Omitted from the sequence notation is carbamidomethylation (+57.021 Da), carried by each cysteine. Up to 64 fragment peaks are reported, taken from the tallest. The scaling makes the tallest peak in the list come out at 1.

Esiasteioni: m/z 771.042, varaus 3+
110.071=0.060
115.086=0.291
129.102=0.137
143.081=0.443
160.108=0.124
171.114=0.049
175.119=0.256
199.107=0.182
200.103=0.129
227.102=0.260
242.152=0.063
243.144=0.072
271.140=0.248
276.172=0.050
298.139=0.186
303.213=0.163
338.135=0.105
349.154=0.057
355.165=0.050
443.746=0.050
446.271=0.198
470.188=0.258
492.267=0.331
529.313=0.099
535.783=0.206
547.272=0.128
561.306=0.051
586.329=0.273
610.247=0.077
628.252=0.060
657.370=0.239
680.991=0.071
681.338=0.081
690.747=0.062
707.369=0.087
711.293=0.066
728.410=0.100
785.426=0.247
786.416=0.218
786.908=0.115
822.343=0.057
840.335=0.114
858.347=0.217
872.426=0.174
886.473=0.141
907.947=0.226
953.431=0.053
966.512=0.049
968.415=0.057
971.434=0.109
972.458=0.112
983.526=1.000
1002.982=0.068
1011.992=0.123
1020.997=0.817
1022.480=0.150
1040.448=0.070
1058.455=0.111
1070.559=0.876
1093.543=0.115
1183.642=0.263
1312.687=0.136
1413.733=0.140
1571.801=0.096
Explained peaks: 175.12: y_1 | 303.21: y_2 | 529.31: y_4 | 586.33: y_5 | 657.37: y_6 | 728.41: y_7 | 785.43: y_8 | 886.47: y_9 | 443.75: y_9++ | 983.53: y_10 | 492.27: y_10++ | 1070.56: y_11 | 535.78: y_11++ | 1183.64: y_12 | 1312.69: y_13 | 1413.73: y_14 | 707.37: y_14++ | 1571.80: y_16 | 872.43: y_18++ | 907.95: y_19++ | 1021.00: y_21++ | 143.08: b_2 | 271.14: b_3 | 1011.99: y_21-H2O++ | 115.09: a_2 | 243.14: a_3 | 171.11: PT-CO internal | 199.11: PT internal | 200.10: AQ internal | 227.10: PE internal | 298.14: PEA internal | 470.19: PEAGD internal
Top hit: AAQPEAGDGTTEISPTGAAGPEKR, confident, 99%
Chemical formula: C95H155N29O38 | Monoisotopic mass: 2310.1088 Da | Share of listed intensity explained: 73% | Cleavages seen: 18 of 23 | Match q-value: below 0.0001 | Source protein: Ribosome biogenesis protein NOP53 (Nop53, Q8BTX4) | Measured neutral mass: 2310.104 Da | Order taken from the database: P4-E5, G7-D8, G9-T10, P21-E22

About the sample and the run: The biological material was derived from Mus musculus. FASP digestion (TCEP reduction, iodoacetamide alkylation, trypsin/LysC), C18 StageTip desalting; nanoLC on 50 cm C18 column, 150 min gradient, Orbitrap Exploris 480, data-dependent HCD acquisition, label-free quantification. The proteins underwent trypsin digestion. Instrument: Orbitrap Exploris 480, HCD.